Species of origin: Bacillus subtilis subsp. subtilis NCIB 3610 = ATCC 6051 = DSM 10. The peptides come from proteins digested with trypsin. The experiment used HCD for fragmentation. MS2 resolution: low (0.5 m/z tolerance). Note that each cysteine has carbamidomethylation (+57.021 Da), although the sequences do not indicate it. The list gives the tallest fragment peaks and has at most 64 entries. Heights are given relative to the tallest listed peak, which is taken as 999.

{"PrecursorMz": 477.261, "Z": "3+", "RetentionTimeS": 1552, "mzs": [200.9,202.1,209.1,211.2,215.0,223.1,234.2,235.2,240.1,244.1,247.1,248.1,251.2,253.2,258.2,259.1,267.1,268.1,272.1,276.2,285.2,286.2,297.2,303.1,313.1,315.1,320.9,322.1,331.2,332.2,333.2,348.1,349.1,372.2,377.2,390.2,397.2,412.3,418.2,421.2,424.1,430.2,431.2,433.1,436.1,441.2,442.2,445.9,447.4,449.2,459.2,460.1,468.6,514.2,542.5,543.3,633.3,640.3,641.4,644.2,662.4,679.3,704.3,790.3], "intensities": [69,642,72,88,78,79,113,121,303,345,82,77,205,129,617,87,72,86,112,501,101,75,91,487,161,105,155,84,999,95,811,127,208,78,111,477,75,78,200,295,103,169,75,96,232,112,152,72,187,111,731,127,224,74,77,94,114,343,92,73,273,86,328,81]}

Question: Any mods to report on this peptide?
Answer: None to report.

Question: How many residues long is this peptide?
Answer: It contains 13 residues.

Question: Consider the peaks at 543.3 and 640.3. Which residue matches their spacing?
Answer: It works out to 97.0, which fits proline (P) (residue mass 97.1).

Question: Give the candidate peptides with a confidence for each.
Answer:
- KGYSPEQPIVSPK - firm

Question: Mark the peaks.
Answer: y(2) 244.1 | y(3) 331.2 | y(4) 430.2 | y(5) 543.3 | y(5)(2+) 272.1 | y(6) 640.3 | y(6)(2+) 320.9 | y(8)(2+) 449.2 | b(3) 349.1 | b(4) 436.1 | b(5)(2+) 267.1 | b(7) 790.3 | y(3)-H2O 313.1 | y(4)-H2O 412.3 | b(4)-H2O 418.2 | b(6)-H2O 644.2 | b(12)-H2O(2+) 633.3 | y(6) M+1 641.4

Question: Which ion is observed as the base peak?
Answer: At m/z 331.2: y(3), corresponding to the last 3 residues (SPK), charge 1+.